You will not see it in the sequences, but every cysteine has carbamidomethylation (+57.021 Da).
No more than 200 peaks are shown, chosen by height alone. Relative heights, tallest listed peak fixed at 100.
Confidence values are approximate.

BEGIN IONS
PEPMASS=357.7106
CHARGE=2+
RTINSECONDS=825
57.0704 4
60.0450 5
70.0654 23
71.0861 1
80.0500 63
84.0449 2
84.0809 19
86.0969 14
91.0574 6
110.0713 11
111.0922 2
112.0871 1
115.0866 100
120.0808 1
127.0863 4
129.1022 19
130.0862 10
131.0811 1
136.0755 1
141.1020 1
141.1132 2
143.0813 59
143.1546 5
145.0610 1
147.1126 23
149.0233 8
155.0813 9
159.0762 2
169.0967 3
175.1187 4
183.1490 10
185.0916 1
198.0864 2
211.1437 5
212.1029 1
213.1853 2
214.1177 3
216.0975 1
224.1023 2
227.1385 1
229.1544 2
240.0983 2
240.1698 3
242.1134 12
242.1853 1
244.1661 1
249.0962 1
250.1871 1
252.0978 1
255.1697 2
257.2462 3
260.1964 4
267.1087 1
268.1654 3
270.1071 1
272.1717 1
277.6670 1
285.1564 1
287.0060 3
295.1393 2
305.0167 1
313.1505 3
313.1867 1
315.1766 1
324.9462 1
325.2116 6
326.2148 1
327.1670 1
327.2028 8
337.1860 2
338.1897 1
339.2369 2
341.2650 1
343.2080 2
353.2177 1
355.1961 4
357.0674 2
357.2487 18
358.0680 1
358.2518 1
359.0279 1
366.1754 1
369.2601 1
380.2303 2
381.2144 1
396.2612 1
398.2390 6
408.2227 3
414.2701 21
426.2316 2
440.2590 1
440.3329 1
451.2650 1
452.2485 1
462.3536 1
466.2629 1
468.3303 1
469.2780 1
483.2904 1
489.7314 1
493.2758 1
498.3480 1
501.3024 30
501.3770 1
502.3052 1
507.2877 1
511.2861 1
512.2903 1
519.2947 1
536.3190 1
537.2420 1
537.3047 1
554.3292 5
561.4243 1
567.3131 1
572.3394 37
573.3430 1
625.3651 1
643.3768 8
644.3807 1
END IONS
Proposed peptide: AAASGPLK
How sure: 99%
Close rivals: none
Modifications: none
Formula: C31H55N9O10
Calculated mass: 713.4072 Da
Matched intensity: 67%
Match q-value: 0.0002
Order taken from the database: G5-P6
Matched peaks:
60.0450	immonium S
70.0654	immonium P
84.0809	immonium K-NH3
86.0969	immonium L/I
115.0866	a2
127.0863	GP-CO internal
129.1022	y1-H2O
130.0862	y1-NH3
131.0811	AS-CO internal
143.0813	b2
145.0610	SG internal
147.1126	y1
155.0813	GP internal
159.0762	AS internal
183.1490	PL-CO internal
198.0864	ASG-H2O internal
211.1437	PL internal
214.1177	b3
216.0975	ASG internal
224.1023	SGP-H2O internal
242.1134	SGP internal
242.1853	y2-H2O
260.1964	y2
268.1654	GPL internal
277.6670	y6-H2O^2
313.1505	ASGP internal
313.1867	y7-H2O^2
339.2369	y3-H2O
355.1961	SGPL internal
396.2612	y4-H2O
414.2701	y4
483.2904	y5-H2O
501.3024	y5
502.3052	y5 13C
554.3292	y6-H2O
572.3394	y6
573.3430	y6 13C
625.3651	y7-H2O
643.3768	y7
644.3807	y7 13C

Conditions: The biological material was derived from Schistosoma mansoni. Sample details: material: male posterior third (back end); time: adult, 45 days after mouse infection; sex: male. enzyme=trypsin.